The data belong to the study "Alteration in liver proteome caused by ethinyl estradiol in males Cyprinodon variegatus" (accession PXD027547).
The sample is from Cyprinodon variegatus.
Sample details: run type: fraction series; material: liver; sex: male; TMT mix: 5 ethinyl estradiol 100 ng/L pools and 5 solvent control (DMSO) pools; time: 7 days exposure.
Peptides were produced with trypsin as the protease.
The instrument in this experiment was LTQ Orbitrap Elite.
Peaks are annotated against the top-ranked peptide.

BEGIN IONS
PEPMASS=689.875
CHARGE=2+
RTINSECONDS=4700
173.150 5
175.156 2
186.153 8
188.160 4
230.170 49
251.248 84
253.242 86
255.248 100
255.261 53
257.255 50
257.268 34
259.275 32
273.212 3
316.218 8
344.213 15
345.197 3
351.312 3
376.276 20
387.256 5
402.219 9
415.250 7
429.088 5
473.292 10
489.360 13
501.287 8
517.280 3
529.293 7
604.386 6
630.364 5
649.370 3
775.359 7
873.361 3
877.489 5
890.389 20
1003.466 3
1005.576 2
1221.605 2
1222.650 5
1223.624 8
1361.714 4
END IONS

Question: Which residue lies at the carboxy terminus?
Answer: K, that is, lysine.

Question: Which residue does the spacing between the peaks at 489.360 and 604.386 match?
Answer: Measured gap 115.026 versus residue mass 115.027: a match to aspartate (D).

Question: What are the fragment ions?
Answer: {"whole tag": 230.17, "a1": 316.22, "b1": 344.21, "y1": 376.28, "a2": 387.26, "b2": 415.25, "y2": 489.36, "b3": 529.29, "y3": 604.39, "b5": 775.36, "b6-17": 873.36, "b6": 890.39, "b7": 1003.47}

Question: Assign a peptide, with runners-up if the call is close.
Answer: (tmt)-NANMDDIK(tmt)
Estimated confidence: 99%

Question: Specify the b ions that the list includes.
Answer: b1, b2, b3, b5, b6 and b7.

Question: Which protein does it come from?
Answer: Nucleobindin 2 (A0A3Q2E7I9), residues 74 to 81.